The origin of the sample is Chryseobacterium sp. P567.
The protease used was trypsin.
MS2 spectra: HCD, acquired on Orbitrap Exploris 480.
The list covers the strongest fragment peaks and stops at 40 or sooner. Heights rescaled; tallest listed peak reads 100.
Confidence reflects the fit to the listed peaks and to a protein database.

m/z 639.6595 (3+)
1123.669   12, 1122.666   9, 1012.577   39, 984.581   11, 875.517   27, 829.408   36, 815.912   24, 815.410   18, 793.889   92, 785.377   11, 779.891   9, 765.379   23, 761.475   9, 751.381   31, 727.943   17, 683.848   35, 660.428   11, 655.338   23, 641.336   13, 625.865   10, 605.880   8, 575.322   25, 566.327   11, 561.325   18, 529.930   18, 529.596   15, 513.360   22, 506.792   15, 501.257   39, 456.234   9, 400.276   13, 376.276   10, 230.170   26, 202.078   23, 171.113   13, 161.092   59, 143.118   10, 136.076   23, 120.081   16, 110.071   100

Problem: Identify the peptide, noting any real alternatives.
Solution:
1. [TMT6plex]-GLIFTNHHC[Carbamidomethyl]GYGAVAA 0.99

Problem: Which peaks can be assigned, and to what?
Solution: 110.071 imm H | 120.081 imm F | 136.076 imm Y | 143.118 internal AV-CO | 161.092 y(2) | 171.113 internal AV | 230.170 intact tag | 400.276 b(2) | 506.792 b(7) 2+ | 513.360 b(3) | 575.322 b(8) 2+ | 655.338 b(9) 2+ | 660.428 b(4) | 683.848 b(10) 2+ | 761.475 b(5) | 765.379 b(11) 2+ | 785.377 b(12)-NH3 2+ | 793.889 b(12) 2+ | 829.408 b(13) 2+ | 875.517 b(6) | 984.581 a(7) | 1012.577 b(7)

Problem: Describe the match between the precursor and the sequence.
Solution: The expected m/z is 639.6595, making the error 0.0 ppm.